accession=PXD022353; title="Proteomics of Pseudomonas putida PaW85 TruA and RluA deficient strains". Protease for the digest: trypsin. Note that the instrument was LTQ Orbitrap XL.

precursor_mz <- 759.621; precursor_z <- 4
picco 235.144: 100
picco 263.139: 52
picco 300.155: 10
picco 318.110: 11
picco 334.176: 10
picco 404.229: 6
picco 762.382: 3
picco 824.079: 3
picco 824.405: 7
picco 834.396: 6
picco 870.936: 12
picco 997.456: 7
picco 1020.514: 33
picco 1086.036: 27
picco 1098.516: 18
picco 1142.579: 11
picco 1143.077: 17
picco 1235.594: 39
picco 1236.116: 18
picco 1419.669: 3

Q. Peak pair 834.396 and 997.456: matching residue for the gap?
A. The difference is 163.060, which corresponds to tyrosine (Y), residue mass 163.063.

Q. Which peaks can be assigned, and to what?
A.
y3 +WAK	404.23
y7	834.40
y8 +Y	997.46
y9 +T	1098.52
y10 +H	1235.59
y12 +AI	1419.67
y15^2 +HAL	870.94
y18^2 +GEI	1020.51
y19^2 +M	1086.04
y20^2 +L	1142.58
y22^3 +GE	824.08
b2 +VY	263.14
b3 +A	334.18
b21-H2O^2	1143.08
a2	235.14
int GEL	300.16
int MGE	318.11

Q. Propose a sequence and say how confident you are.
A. VYATMGELMGEIHALAIHTYTAEEWAK
Confidence in the match: very high
Not ruled out: none found

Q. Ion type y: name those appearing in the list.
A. y3, y7, y8, y9, y10, y12, y15, y18, y19, y20 and y22.

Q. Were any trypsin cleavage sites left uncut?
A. Zero.